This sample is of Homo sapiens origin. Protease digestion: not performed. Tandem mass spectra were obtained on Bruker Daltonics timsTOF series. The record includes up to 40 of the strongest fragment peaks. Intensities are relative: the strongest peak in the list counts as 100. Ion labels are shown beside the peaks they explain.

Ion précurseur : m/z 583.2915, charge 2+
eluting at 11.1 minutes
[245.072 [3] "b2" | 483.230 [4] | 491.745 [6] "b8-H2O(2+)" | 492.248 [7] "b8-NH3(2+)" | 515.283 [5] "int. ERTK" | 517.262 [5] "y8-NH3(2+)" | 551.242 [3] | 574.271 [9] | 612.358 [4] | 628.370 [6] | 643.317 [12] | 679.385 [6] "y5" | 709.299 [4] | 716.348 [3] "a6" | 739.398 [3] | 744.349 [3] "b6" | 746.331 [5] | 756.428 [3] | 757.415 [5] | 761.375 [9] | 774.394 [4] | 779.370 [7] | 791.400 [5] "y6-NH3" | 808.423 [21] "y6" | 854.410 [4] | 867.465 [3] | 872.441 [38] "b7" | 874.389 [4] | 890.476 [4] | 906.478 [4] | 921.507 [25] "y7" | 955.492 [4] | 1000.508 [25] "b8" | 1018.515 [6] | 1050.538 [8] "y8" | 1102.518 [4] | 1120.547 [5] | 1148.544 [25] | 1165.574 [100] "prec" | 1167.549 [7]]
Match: DEIERTKQF
Estimated probability: 99%
Modifications: none; Molecular formula: C50H80N14O18; Mass error: -7.8 ppm; Backbone bonds with an ion: 7 of 8; Source protein: Meiosis regulator and mRNA stability factor 1 (MARF1, Q9Y4F3); Protein positions: 1255-1263; Order not fixed by the main ion series: R5-T6